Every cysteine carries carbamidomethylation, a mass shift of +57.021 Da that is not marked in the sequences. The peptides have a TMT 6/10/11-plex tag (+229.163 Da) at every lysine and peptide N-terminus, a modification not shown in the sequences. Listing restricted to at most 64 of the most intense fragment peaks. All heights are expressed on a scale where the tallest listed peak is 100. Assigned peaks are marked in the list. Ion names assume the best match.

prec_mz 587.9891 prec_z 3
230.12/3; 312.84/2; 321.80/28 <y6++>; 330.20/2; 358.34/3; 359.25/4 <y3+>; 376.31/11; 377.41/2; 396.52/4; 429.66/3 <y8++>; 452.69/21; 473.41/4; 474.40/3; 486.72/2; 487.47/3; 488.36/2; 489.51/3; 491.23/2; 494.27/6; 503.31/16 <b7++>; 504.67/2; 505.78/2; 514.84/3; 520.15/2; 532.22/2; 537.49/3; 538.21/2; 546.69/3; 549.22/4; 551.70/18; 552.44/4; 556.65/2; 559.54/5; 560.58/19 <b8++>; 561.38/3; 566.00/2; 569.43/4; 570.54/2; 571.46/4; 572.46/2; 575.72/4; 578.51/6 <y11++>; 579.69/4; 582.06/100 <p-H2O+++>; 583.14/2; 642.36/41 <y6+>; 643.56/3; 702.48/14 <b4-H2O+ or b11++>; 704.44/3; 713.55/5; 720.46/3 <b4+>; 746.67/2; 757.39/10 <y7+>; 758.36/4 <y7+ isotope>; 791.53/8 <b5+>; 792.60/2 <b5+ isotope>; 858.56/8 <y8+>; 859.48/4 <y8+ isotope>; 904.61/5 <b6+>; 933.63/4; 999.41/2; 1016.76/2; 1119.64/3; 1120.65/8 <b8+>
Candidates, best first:
- LYTLALTDPDAPSR | very strong, 99%
Mods: only the fixed ones | Theoretical neutral mass: 1760.9512 Da | Mass error: -3.2 ppm | Bonds covered: 7 of 13 | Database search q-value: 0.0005 | Organism: Sparus aurata

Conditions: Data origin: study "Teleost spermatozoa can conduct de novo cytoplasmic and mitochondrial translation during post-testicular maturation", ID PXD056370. The specimen is from Sparus aurata. Proteolysis: trypsin. MS2 fragmentation method: CID. Low-resolution MS/MS; allow 0.5 m/z on fragment masses.